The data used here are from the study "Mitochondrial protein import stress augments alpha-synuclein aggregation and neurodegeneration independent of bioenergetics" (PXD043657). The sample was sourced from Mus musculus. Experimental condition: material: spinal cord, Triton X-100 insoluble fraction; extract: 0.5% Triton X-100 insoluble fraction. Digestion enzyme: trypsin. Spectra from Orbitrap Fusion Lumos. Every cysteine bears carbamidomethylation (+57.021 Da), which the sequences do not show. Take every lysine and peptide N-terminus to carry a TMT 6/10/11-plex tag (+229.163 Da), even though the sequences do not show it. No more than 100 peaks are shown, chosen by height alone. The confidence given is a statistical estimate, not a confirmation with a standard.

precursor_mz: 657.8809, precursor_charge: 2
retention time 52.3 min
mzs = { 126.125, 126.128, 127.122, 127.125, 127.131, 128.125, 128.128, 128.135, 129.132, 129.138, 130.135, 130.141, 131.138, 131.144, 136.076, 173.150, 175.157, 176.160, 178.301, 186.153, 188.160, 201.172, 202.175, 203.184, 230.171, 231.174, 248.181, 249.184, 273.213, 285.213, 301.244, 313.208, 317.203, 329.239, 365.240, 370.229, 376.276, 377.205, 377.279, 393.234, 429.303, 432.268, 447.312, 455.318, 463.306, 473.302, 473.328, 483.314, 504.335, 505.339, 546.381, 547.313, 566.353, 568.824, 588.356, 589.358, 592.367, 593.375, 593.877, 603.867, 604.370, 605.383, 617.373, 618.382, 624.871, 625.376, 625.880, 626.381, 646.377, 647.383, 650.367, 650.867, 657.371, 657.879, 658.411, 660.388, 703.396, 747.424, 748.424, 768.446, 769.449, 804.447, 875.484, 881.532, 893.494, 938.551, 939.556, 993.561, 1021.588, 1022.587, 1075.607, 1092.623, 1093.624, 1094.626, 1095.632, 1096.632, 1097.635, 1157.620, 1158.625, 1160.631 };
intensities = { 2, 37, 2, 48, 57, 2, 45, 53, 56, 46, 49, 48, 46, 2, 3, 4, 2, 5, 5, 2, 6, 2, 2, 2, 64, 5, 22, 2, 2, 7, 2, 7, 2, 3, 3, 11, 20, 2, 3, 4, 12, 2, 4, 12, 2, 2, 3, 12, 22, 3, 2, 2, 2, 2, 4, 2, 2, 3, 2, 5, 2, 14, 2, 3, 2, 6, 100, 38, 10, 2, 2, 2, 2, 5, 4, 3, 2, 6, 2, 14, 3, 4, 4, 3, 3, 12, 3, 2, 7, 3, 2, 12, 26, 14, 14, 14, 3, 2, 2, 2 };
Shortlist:
#1 M(+15.99)GIYTGAK (0.99)
Modifications: oxidation on M1; Elemental formula: C53[13C]8H101N11[15N]2O16S; Matched intensity: 77%; Bonds covered: 7 of 7; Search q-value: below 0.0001; From protein: ATP-dependent 6-phosphofructokinase, platelet type (Pfkp, Q9WUA3); Location: 48-55; Taxon: Mus musculus; Stretches of unproven order: none
Fragment assignments: y1 376.276; y2 447.312; y3 504.335; y4 605.383; y5 768.446; y6 881.532; y7 938.551; b1 377.205; b3 547.313; y2-H2O 429.303; y4-NH3 588.356; y6-H2O++ 432.268; b2-CH4SO 370.229; b3-CH4SO 483.314; b4-CH4SO 646.377; b5-CH4SO 747.424; b6-CH4SO 804.447; b7-CH4SO 875.484; precursor-CH4SO++ 625.880; precursor++ 657.879; imm. Y 136.076; cleaved tag 230.171; tag reporter 126.125; tag reporter 126.128; tag reporter 127.122; tag reporter 127.125; tag reporter 127.131; tag reporter 128.125; tag reporter 128.128; tag reporter 128.135; tag reporter 129.132; tag reporter 129.138; tag reporter 130.135; tag reporter 130.141; tag reporter 131.138; tag reporter 131.144; cleaved tag M+1 231.174; y1 M+1 377.279; y3 M+1 505.339; y4-NH3 M+1 589.358; precursor-CH4SO++ M+1 626.381; b4-CH4SO M+1 647.383; b5-CH4SO M+1 748.424; y5 M+1 769.449; y7 M+1 939.556